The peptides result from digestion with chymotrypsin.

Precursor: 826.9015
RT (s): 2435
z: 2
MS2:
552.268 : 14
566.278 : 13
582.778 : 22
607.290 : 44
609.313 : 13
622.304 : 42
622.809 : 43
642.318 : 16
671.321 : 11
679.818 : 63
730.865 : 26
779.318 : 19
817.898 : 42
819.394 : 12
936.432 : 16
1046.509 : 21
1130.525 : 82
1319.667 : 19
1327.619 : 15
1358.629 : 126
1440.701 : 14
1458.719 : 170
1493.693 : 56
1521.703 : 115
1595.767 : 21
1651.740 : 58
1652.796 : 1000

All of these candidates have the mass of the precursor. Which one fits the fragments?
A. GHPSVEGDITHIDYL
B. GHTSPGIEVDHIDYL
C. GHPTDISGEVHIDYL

Result: A, GHPSVEGDITHIDYL. For the b and y ions, the match counts are 10 for A, 7 for B and 7 for C.

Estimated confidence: 99%
Explained peaks:
mz,ion
1046.509,y9
1458.719,y13
1595.767,y14
607.290,b6
779.318,b8
1130.525,b11
622.304,b12++
1358.629,b13
679.818,b13++
1521.703,b14
642.318,y5-H2O
1440.701,y13-H2O
1493.693,a14
817.898,precursor-H2O++
1652.796,precursor
622.809,b12++ M+1